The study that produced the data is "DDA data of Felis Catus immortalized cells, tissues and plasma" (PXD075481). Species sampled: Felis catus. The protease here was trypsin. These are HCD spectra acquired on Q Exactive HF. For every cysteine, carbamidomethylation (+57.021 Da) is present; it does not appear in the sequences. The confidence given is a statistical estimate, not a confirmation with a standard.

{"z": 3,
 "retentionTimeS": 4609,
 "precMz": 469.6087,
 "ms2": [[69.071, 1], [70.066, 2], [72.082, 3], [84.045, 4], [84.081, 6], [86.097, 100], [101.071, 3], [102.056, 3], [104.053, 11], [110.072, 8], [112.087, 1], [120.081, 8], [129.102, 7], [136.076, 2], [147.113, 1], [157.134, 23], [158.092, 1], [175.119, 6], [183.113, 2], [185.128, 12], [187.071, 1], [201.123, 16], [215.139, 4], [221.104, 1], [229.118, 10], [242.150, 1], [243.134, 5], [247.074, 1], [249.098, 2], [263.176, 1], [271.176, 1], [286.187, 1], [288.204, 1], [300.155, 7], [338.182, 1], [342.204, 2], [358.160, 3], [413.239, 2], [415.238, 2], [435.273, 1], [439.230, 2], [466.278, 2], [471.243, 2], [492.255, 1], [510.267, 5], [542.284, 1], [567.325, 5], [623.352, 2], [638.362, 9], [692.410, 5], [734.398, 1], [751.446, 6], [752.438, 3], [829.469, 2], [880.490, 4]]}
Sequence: LALDIEIATYRK via the M+1 peak, probability 0.90
Elemental formula: C64H108N16O19; Theoretical neutral mass: 1404.7977 Da; Share of listed intensity explained: 75%; Order not fixed by the main ion series: L1-A2, L3-D4, Y10-R11
What each peak is:
84.045,imm E-H2O
84.081,imm K-NH3
86.097,imm L/I
102.056,imm E
112.087,imm R-NH3
129.102,y1-H2O+
136.076,imm Y
147.113,y1+
157.134,a2+
185.128,b2+
201.123,int LD-CO
215.139,int IE-CO
229.118,int LD
243.134,int IE
286.187,y2-NH3+
300.155,int ALD
342.204,int LDI
358.160,int DIE
413.239,b4+
466.278,y3+
471.243,int LDIE
492.255,int ATYR
567.325,y4+
638.362,y5+
751.446,y6+
880.490,y7+